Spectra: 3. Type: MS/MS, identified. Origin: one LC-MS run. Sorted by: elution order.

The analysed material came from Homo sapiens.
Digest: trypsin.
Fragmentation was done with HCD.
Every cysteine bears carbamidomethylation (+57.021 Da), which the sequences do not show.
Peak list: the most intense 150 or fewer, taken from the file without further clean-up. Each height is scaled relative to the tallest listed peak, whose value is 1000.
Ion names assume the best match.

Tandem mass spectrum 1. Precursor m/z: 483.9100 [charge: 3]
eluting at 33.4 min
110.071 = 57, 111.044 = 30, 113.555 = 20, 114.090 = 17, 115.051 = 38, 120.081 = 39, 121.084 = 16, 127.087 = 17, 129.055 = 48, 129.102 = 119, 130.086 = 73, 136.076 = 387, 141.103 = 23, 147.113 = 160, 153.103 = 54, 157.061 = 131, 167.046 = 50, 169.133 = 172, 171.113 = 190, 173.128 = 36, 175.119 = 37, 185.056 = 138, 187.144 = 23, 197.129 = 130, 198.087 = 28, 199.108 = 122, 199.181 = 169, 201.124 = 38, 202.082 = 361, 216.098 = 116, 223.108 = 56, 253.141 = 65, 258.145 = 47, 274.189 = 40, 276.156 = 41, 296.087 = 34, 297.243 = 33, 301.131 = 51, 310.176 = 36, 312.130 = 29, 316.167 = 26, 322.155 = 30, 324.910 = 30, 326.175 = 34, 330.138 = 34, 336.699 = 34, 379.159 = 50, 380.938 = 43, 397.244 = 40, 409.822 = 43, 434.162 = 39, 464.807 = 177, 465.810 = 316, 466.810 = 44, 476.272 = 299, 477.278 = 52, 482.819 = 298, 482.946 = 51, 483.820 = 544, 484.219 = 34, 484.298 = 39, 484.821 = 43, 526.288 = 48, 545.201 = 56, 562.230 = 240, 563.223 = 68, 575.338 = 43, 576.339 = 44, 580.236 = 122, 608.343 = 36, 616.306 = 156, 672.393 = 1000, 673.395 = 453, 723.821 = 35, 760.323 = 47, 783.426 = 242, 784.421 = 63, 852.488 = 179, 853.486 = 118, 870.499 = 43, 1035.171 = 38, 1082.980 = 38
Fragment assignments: [(147.11, "y1"), (276.16, "y2"), (476.27, "y4"), (575.34, "y5"), (672.39, "y6"), (336.70, "y6(2+)"), (870.50, "y8"), (202.08, "b2"), (330.14, "b3"), (580.24, "b5"), (129.10, "y1-H2O"), (130.09, "y1-NH3"), (258.15, "y2-H2O"), (852.49, "y8-H2O"), (185.06, "b2-NH3"), (312.13, "b3-H2O"), (562.23, "b5-H2O"), (760.32, "b7-H2O"), (169.13, "internal-PV-CO"), (171.11, "internal-PT-CO"), (173.13, "internal-VT-CO"), (197.13, "internal-PV"), (198.09, "internal-QS-H2O"), (199.11, "internal-PT"), (201.12, "internal-VT"), (216.10, "internal-QS"), (379.16, "internal-QSY"), (397.24, "internal-PVTV"), (526.29, "internal-PVTVE"), (136.08, "imm Y"), (477.28, "y4 iso1"), (673.40, "y6 iso1"), (853.49, "y8-H2O iso1")]
Top hit: SNQSYPTPVTVEK (0.90)
Precursor error: -4.5 ppm
Intensity explained: 58%
Species: Homo sapiens

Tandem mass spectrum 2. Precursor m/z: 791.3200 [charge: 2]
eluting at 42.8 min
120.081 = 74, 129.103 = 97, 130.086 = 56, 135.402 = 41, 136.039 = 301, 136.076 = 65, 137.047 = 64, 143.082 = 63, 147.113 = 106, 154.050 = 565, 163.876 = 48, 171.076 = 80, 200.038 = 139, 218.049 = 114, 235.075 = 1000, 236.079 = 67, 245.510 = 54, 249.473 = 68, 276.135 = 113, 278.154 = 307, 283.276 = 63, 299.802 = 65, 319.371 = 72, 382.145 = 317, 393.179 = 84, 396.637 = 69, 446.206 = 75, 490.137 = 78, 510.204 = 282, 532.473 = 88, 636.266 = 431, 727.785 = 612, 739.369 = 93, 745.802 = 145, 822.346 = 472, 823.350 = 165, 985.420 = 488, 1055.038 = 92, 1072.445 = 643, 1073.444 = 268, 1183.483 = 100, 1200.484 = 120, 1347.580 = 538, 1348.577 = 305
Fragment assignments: [(147.11, "y1"), (278.15, "y2"), (393.18, "y3"), (636.27, "y5"), (822.35, "y6"), (985.42, "y7"), (1072.45, "y8"), (1200.48, "y9"), (1347.58, "y10"), (235.08, "b2"), (382.15, "b3"), (510.20, "b4"), (129.10, "y1-H2O"), (130.09, "y1-NH3"), (1183.48, "y9-NH3"), (171.08, "b2-CH4SO"), (446.21, "b4-CH4SO"), (276.14, "internal-FQ"), (120.08, "imm F"), (136.08, "imm Y"), (236.08, "b2 iso1"), (823.35, "y6 iso1"), (1073.44, "y8 iso1"), (1348.58, "y10 iso1")]
Top hit: SM[Oxidation]FQSYWNEDMK (0.99)
Precursor error: -1.3 ppm
Intensity explained: 69%
Species: Homo sapiens

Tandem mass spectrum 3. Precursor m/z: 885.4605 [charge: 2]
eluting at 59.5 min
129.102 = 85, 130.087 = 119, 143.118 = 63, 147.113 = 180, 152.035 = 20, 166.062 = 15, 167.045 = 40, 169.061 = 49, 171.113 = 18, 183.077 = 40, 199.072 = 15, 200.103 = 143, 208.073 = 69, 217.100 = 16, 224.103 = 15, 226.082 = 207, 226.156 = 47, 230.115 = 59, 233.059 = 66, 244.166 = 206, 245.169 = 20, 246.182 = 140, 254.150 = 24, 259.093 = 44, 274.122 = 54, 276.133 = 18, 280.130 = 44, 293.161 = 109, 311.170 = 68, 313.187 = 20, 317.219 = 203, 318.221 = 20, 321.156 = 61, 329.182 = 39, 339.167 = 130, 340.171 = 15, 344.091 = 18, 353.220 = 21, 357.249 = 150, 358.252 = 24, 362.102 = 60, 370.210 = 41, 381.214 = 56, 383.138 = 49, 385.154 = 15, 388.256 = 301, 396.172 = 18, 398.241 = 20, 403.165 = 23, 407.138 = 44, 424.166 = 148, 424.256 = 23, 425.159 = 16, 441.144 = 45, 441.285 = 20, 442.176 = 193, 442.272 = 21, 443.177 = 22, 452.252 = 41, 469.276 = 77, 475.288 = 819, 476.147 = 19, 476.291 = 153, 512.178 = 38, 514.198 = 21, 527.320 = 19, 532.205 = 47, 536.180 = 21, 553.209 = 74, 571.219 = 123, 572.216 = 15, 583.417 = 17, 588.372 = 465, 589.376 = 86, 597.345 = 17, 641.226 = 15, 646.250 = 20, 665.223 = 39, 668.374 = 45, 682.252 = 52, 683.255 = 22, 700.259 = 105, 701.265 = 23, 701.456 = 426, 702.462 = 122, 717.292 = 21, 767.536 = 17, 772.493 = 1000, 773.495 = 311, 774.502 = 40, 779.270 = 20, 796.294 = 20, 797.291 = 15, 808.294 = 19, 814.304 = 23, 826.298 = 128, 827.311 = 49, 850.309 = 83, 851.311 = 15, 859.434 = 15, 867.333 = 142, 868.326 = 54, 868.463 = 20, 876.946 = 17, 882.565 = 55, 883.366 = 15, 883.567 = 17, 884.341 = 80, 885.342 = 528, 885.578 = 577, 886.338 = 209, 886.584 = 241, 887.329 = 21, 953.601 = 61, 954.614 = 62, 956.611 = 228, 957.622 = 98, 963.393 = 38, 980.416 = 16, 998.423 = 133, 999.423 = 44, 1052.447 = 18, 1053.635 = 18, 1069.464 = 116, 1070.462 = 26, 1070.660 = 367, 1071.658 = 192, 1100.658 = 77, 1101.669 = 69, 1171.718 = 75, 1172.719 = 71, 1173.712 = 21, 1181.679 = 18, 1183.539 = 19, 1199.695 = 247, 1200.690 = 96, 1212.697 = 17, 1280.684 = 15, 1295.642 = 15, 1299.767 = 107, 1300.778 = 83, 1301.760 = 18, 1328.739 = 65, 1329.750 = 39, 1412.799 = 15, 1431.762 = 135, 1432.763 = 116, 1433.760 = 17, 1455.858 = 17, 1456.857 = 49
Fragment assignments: [(147.11, "y1"), (246.18, "y2"), (317.22, "y3"), (388.26, "y4"), (475.29, "y5"), (588.37, "y6"), (701.46, "y7"), (772.49, "y8"), (956.61, "y10"), (1070.66, "y11"), (1199.70, "y12"), (1328.74, "y13"), (169.06, "b2"), (442.18, "b4"), (571.22, "b5"), (700.26, "b6"), (814.30, "b7"), (998.42, "b9"), (1069.46, "b10"), (1295.64, "b12"), (129.10, "y1-H2O"), (130.09, "y1-NH3"), (1053.64, "y11-NH3"), (527.32, "y11-NH3(2+)"), (1181.68, "y12-H2O"), (152.04, "b2-NH3"), (424.17, "b4-H2O"), (553.21, "b5-H2O"), (682.25, "b6-H2O"), (796.29, "b7-H2O"), (867.33, "b8-H2O"), (980.42, "b9-H2O"), (254.15, "a3"), (876.95, "precursor-NH3(2+)"), (143.12, "internal-GI-CO"), (171.11, "internal-GI"), (230.12, "internal-SAA"), (259.09, "internal-EE"), (274.12, "internal-IC"), (329.18, "internal-SAAV"), (370.21, "internal-NAIA"), (385.15, "internal-ICE-H2O"), (403.17, "internal-ICE"), (532.21, "internal-ICEE"), (318.22, "y3 iso1"), (443.18, "b4 iso1"), (476.29, "y5 iso1"), (589.38, "y6 iso1"), (683.26, "b6-H2O iso1"), (701.27, "b6 iso1"), (702.46, "y7 iso1"), (773.50, "y8 iso1"), (774.50, "y8 iso2"), (797.29, "b7-H2O iso1"), (957.62, "y10 iso1"), (999.42, "b9 iso1"), (1070.46, "b10 iso1"), (1071.66, "y11 iso1"), (1200.69, "y12 iso1"), (1329.75, "y13 iso1")]
Top hit: [Gln->pyro-Glu]-QGICEENAIALLSAAVK (0.99)
Precursor error: +2.0 ppm
Intensity explained: 58%
Species: Homo sapiens